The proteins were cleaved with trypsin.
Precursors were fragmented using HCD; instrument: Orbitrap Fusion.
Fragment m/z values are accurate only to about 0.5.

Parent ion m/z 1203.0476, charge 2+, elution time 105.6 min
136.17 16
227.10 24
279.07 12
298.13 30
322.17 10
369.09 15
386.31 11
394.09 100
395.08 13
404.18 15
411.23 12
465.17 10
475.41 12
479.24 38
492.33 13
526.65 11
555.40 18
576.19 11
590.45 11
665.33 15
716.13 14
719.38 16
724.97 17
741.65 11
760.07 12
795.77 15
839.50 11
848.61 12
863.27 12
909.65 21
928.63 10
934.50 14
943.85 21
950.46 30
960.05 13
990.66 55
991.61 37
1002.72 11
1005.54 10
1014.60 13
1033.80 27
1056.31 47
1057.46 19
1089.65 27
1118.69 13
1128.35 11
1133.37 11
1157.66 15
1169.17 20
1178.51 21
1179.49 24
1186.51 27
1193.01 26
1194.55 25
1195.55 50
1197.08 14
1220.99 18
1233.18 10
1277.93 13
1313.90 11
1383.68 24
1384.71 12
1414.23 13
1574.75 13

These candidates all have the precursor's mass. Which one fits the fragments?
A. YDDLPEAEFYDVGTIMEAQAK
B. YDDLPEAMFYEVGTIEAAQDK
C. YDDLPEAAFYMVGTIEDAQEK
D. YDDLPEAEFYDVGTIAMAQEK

The answer is YDDLPEAAFYMVGTIEDAQEK, option C.

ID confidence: 99%
Peak assignments:
279.07  b2
386.31  y3-H2O
394.09  b3
395.08  b3 13C
404.18  y3
475.41  y4
479.24  a4
576.19  a5
590.45  y5
719.38  y6
990.66  y9
991.61  y9 13C
1089.65  y10
1383.68  y12
1384.71  y12 13C